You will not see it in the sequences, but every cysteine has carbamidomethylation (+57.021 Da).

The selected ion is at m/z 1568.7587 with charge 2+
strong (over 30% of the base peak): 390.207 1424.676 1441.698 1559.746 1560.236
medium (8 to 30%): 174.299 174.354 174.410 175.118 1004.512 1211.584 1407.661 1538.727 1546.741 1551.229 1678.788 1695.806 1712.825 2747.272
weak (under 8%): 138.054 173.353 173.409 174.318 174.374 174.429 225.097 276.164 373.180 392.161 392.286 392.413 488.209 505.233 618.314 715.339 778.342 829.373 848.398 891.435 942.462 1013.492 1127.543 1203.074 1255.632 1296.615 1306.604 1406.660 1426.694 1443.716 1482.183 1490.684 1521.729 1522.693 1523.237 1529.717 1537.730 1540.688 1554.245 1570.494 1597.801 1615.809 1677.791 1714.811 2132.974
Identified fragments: y1+ at 175.118, y2+ at 276.164, y3+ at 390.207, y4+ at 505.233, y5+ at 618.314, y6+ at 778.342, y7+ at 891.435, y8+ at 1004.512, y10+ at 1296.615, y11+ at 1424.676, y13+ at 1695.806, y13++ at 848.398, y20++ at 1211.584, b2+ at 225.097, b6+ at 715.339, b7+ at 829.373, b8+ at 942.462, b9+ at 1013.492, b10+ at 1127.543, b11+ at 1255.632, b13+ at 1441.698, b14+ at 1597.801, b15+ at 1712.825, b18+ at 2132.974, b23+ at 2747.272, y3-NH3+ at 373.180, y4-NH3+ at 488.209, y11-H2O+ at 1406.660, y11-NH3+ at 1407.661, y13-H2O+ at 1677.791, y13-NH3+ at 1678.788, y20-NH3++ at 1203.074, precursor-H2O++ at 1559.746, precursor-NH3++ at 1560.236
Likeliest peptide: HSTIFENLANKADRDQYELLCLDNTR - 0.99
Modified residues: only the fixed ones
Chemical formula: C133H210N40O46S
Precursor error: -0.5 ppm
Backbone bonds with an ion: 19 of 25
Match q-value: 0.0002
Protein: Serotransferrin (TF, P02787)
Location: 226-251
Species: Homo sapiens
Order not fixed by the main ion series: H1-S2, T3-E6, A12-D13, Y17-E18

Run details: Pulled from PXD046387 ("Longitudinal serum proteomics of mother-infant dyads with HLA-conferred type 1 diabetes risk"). The sample originates from Homo sapiens. Experimental condition: material: serum; clinical group: HLA-conferred type 1 diabetes risk; time: time of delivery. The peptides come from proteins digested with trypsin. Tandem mass spectra were obtained on Q Exactive HF by means of HCD fragmentation.